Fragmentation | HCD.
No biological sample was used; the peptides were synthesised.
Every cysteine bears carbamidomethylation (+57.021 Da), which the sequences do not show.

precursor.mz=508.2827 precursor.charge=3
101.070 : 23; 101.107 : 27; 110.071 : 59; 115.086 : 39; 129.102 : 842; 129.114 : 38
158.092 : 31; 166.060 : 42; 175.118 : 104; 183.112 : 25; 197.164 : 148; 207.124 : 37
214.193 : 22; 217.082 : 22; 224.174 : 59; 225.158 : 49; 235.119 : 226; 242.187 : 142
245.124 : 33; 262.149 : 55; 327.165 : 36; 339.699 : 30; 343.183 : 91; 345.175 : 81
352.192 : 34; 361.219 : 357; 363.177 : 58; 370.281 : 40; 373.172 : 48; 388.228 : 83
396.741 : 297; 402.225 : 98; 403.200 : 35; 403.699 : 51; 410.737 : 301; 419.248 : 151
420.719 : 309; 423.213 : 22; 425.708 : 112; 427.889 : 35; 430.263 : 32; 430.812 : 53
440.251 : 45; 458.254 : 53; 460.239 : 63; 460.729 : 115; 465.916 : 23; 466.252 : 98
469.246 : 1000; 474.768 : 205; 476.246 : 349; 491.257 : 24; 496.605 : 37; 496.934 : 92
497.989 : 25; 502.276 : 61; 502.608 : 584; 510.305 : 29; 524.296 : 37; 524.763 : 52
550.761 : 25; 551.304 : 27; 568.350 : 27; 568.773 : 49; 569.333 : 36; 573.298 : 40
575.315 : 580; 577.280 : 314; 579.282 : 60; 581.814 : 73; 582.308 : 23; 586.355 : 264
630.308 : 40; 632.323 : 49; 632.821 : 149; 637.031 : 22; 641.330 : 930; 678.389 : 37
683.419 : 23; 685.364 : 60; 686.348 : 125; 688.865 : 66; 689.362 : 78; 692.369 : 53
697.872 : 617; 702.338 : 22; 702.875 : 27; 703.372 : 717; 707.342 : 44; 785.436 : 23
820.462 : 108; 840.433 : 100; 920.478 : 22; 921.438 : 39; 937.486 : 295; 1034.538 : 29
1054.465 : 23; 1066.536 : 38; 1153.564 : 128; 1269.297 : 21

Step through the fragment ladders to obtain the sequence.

For precursor m/z 508.2827 and charge 3+: neutral mass 1521.826 Da.

Series: y; read from: C-terminus; start: water plus a proton (19.018):
y1 175.118: +156.100 = R
y2 262.149: +87.031 = S
y3 361.219: +99.070 = V
y4 476.246: +115.027 = D
y5 575.315: +99.069 = V
y6 703.372: +128.057 = Q
y7 840.433: +137.061 = H
y8 937.486: +97.053 = P
y9 1066.536: +129.050 = E
y10 1153.564: +87.028 = S
From the last y ion up to MH+: 369.27 = a gap (residues unknown)

b series, read from the N-terminus, beginning at a proton (1.007):
b2 242.187: +241.180 = a gap that may be K + L/I (this step gives no order)
b3 370.281: +128.094 = K
b5 586.355: +216.074 = a gap that may be D + T, or E + S (this step gives no order)
b7 820.462: +234.107 = a gap that may be A + Y, or F + S, or H + P (this step gives no order)

From these steps alone: [gap 241.180]KSEPHQVDVSR.

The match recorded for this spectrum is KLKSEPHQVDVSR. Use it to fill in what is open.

241.180 = KL (calculated 241.179)
Peptide mass: 1521.826 Da (calculated).

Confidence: firm, 99%
Assigned peaks:
- y8++, 469.25
- y11++, 641.33
- y6, 703.37
- y12++, 697.87
- p-NH3+++, 502.61
- y5, 575.32
- y3, 361.22
- y4, 476.25
- y10++, 577.28
- y7++, 420.72
- b7++, 410.74
- y8, 937.49
- b5, 586.36
- int. PH, 235.12
- b8++, 474.77
- y11-NH3++, 632.82
- b2, 242.19
- y10, 1153.56
- y6-NH3, 686.35
- y8-NH3++, 460.73
- b7, 820.46
- y1, 175.12
- y7, 840.43
- b8-NH3++, 466.25
- b7-NH3++, 402.23
- y6-H2O++, 343.18
- int. KSE, 345.18
- y12-NH3++, 689.36
- b10++, 581.81
- y12-H2O++, 688.87
- y8-H2O++, 460.24
- p-H2O+++, 502.28
- y6-H2O, 685.36
- imm(H), 110.07
- b2-H2O, 224.17
- int. PHQ, 363.18
- y2, 262.15
- y9-H2O++, 524.76
- y10-NH3++, 568.77
- b2-NH3, 225.16
- y11-H2O++, 632.32
- b10-NH3++, 573.30
- b3, 370.28
- imm(R), 129.11
- y9, 1066.54
- int. PH-CO, 207.12
- b9++, 524.30
- int. KSE-H2O, 327.17
- b5-NH3, 569.33
- y11+++, 427.89
- y6++, 352.19
- y2-NH3, 245.12
- y1-NH3, 158.09
- a1, 101.11
- b5-H2O, 568.35
- imm(Q), 101.07
- a2, 214.19
- int. SE, 217.08